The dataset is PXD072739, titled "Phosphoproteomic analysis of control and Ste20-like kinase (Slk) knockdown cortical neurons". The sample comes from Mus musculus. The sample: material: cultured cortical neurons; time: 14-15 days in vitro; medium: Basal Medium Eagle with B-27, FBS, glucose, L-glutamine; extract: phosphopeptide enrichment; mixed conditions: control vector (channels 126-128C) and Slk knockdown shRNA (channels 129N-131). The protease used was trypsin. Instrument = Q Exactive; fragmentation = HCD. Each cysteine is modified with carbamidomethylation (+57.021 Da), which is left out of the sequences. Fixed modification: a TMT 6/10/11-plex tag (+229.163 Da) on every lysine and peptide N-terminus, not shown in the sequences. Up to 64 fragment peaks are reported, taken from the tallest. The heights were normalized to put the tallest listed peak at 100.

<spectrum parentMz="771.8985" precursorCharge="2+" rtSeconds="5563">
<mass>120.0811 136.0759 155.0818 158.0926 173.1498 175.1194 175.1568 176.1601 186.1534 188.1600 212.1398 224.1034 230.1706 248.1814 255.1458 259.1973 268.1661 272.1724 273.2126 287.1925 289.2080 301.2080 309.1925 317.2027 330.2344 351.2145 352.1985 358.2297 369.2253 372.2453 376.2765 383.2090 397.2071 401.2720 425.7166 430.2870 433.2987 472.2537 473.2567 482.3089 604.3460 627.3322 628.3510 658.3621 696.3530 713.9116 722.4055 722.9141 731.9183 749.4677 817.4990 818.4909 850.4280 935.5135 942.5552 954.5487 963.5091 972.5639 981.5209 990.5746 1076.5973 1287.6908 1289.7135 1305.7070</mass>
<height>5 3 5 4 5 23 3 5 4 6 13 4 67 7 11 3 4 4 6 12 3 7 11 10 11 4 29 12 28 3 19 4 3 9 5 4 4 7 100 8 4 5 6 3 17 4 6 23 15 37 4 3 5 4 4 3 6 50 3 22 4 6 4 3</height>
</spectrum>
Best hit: GADPGS(ph)PGLLPPR [99%]
Formula: C62[13C]4H109N17[15N]O22P
Calculated monoisotopic mass: 1541.7806 Da
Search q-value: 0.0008
From protein: F-box/LRR-repeat protein 19 (Fbxl19, Q6PB97)
Protein positions: 230-242
Order not shown by the fragments: P4-G5, P7-L9
What each peak is: 155.0818 is PG internal, 158.0926 is y1-NH3, 175.1194 is y1, 230.1706 is whole tag, 255.1458 is y2-NH3, 259.1973 is a1, 268.1661 is PGL internal, 272.1724 is y2, 287.1925 is b1, 330.2344 is a2, 351.2145 is y3-H2O, 352.1985 is y3-NH3, 358.2297 is b2, 369.2253 is y3, 473.2567 is b3, 482.3089 is y4, 627.3322 is b5, 696.3530 is b6-H3PO4, 722.9141 is p-H3PO4^2+, 749.4677 is y7, 818.4909 is y8-H3PO4, 850.4280 is b8-H3PO4, 963.5091 is b9-H3PO4, 972.5639 is y10-H3PO4, 1076.5973 is b10-H3PO4